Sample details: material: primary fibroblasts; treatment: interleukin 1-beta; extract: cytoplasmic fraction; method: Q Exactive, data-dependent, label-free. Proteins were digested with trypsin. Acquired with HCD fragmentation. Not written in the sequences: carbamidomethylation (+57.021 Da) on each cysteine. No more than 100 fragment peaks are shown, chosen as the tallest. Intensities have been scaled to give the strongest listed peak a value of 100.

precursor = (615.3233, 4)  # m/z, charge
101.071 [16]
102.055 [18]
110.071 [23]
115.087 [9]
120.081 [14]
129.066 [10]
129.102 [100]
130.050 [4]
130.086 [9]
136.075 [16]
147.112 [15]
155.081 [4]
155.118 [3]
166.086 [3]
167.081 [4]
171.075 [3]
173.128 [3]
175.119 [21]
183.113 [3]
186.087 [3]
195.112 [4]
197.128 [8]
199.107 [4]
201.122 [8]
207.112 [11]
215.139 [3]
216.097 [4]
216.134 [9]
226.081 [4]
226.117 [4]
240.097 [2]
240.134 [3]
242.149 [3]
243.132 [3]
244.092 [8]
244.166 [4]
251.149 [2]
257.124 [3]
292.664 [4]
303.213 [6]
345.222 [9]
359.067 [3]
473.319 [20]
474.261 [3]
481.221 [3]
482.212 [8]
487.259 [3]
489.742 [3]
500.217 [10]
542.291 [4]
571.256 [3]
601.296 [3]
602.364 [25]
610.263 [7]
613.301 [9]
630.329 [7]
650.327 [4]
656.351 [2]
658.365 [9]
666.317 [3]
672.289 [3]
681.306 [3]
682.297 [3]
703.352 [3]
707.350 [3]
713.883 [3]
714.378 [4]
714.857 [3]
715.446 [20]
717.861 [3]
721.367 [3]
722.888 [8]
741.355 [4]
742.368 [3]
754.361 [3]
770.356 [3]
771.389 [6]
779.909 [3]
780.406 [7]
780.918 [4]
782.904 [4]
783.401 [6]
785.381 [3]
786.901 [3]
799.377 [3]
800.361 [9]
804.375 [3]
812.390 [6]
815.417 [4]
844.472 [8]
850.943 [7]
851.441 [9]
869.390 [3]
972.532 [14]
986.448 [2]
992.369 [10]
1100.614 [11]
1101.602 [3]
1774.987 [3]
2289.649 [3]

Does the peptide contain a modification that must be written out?
The answer is no.

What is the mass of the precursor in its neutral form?
Using (m/z − 1.00728) × 4, the mass is 2457.264 Da.

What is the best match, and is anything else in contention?
QMKELQAANESKQQELEAVRK
Match probability: 0.99
Other contenders: nothing close

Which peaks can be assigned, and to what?
y1 (147.112), y2 (303.213), y4 (473.319), y5 (602.364), y6 (715.446), y7 (844.472), y8 (972.532), y9 (1100.614), y11^2+ (658.365), y12^2+ (722.888), y13^2+ (779.909), y14^2+ (815.417), y15^2+ (850.943), b5 (630.329), b20^3+ (771.389), y1-H2O (129.102), y1-NH3 (130.086), y9-NH3^2+ (542.291), y12-H2O^2+ (713.883), y12-NH3^2+ (714.378), b3-NH3^2+ (186.087), b4-NH3 (500.217), b5-NH3 (613.301), b6-NH3 (741.355), b7-NH3 (812.390), b14-NH3^2+ (799.377), a1 (101.071), internal-AAN (257.124), immonium E (102.055), y15^2+ isotope (851.441)